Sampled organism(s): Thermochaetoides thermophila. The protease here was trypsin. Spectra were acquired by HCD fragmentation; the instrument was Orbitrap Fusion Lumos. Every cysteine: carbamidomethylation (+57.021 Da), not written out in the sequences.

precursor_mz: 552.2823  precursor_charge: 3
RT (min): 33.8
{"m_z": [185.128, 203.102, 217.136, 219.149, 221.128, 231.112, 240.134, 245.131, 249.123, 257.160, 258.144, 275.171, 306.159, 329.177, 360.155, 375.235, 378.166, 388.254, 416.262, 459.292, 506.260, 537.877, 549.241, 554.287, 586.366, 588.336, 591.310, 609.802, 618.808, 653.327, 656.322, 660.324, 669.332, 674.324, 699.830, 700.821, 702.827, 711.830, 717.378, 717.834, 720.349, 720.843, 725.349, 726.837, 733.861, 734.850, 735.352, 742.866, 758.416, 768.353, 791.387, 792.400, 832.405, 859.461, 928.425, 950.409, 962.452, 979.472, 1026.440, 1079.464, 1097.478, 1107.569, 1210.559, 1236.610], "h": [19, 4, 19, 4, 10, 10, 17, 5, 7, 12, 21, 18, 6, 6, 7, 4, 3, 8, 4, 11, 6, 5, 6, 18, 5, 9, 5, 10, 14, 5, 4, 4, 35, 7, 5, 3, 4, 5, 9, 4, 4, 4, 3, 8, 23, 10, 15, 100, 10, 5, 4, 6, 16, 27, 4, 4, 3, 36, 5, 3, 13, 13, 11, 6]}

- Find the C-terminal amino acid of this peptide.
  K, that is, lysine.

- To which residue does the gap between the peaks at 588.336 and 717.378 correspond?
  Peak-to-peak difference 129.042; matches glutamate (E), residue mass 129.043.

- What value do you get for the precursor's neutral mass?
  By the relation M = (m/z − 1.00728) × 3, M is 1653.825 Da.

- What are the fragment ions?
  275.171 (y2), 388.254 (y3), 459.292 (y4), 588.336 (y5), 717.378 (y6), 832.405 (y7), 979.472 (y8), 1107.569 (y9), 554.287 (y9++), 1236.610 (y10), 618.808 (y10++), 669.332 (y11++), 742.866 (y12++), 792.400 (y13++), 257.160 (y2-H2O), 258.144 (y2-NH3), 962.452 (y8-NH3), 609.802 (y10-H2O++), 660.324 (y11-H2O++), 733.861 (y12-H2O++), 185.128 (internal-AI), 221.128 (internal-FT-CO), 231.112 (internal-FT-H2O), 249.123 (internal-FT), 360.155 (internal-FTE-H2O), 378.166 (internal-FTE), 506.260 (internal-FTEK)

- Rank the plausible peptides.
  AVFTEKFDEEAIQK
Estimated confidence: 99%
Looks chimeric with: MLTGDAVGIAR, 2+, precursor 552.30. Ions: 245.131 (b2), 416.262 (y4), 586.366 (y6), 758.416 (y8), 859.461 (y9)